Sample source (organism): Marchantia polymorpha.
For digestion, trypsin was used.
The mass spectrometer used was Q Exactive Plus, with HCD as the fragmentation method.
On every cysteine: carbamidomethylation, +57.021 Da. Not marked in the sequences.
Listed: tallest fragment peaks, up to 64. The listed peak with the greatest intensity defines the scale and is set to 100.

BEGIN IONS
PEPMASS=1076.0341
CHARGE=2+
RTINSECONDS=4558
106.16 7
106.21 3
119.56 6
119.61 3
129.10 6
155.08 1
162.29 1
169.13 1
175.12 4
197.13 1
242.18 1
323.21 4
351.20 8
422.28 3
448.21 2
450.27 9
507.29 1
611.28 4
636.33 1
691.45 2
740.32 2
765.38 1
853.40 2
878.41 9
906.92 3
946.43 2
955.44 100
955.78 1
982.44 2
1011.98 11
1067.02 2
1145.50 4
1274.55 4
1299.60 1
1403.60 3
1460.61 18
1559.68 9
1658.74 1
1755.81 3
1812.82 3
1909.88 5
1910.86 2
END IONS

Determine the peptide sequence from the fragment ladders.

The precursor ion at m/z 1076.0341 carries charge 2+, so its neutral mass is 2150.054 Da.

y-ion series, C-terminus onward, starting at 19.018 (water plus a proton):
y ion 448.21: +429.19 = a gap, left open
y ion 611.28: +163.07 = Y
y ion 740.32: +129.04 = E
y ion 853.40: +113.08 = L/I
y ion 982.44: +129.04 = E
y ion 1145.50: +163.06 = Y
y ion 1274.55: +129.05 = E
y ion 1403.60: +129.05 = E
y ion 1460.61: +57.01 = G
y ion 1559.68: +99.07 = V
y ion 1658.74: +99.06 = V
y ion 1755.81: +97.07 = P
y ion 1812.82: +57.01 = G
y ion 1909.88: +97.06 = P
The last y ion falls 241.18 short of MH+, which corresponds to a gap that could be K + L/I

Putting the steps together: [241.18 Da]PGPVVGEEYELEY[429.19 Da]. This is not a full sequence. Mass does not tell L from I, so L stands for either.

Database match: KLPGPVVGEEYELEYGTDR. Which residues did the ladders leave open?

Gap 241.18 -> KL (241.179)
Gap 429.19 -> GTDR (429.197)
Total: 2150.053 Da calculated, 2150.054 Da from the precursor.

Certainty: 99%
Annotation: 197.13 -> int PV; 351.20 -> int PGPV; 448.21 -> y4; 450.27 -> int PGPVV; 507.29 -> int PGPVVG; 611.28 -> y5; 691.45 -> b7; 740.32 -> y6; 853.40 -> y7; 878.41 -> y15++; 906.92 -> y16++; 946.43 -> y17-H2O++; 955.44 -> y17++; 982.44 -> y8; 1011.98 -> y18++; 1067.02 -> parent-H2O++; 1145.50 -> y9; 1274.55 -> y10; 1403.60 -> y11; 1460.61 -> y12; 1559.68 -> y13; 1658.74 -> y14; 1755.81 -> y15; 1812.82 -> y16; 1909.88 -> y17